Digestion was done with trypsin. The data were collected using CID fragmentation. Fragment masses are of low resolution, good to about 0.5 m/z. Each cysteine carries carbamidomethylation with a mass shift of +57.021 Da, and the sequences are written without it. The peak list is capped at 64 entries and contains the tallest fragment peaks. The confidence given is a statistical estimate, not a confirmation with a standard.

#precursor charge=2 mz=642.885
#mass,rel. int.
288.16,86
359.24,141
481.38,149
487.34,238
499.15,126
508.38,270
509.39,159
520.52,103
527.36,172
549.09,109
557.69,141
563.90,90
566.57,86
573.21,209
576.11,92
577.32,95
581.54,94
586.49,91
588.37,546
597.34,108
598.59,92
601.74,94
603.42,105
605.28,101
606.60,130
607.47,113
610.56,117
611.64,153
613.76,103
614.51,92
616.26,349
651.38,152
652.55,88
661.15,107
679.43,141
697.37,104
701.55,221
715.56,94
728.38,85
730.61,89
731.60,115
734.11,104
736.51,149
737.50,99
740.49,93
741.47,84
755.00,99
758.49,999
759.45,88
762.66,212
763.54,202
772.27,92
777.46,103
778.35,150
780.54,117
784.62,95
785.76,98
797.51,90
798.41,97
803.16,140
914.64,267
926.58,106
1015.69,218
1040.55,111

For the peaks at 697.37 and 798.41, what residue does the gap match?
With a residue mass of 101.05, threonine (T) matches the gap of 101.04.

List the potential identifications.
1) LGVTK[+27.9949]GLTQALR: probable, 90%

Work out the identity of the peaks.
758.49	y(7)
588.37	y(5)
508.38	y(9)²⁺
914.64	y(8)
487.34	y(4)
701.55	y(6)
1015.69	y(9)
527.36	b(5)
359.24	y(3)
679.43	b(7)-H2O
780.54	b(8)-H2O
926.58	b(9)
697.37	b(7)
798.41	b(8)
740.49	y(7)-H2O
586.49	y(11)²⁺
759.45	y(7) 13C
288.16	y(2)

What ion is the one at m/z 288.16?
m/z 288.16: y(2), the last 2 residues (LR), charge 1+.

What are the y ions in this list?
y2, y3, y4, y5, y6, y7, y8, y9 and y11.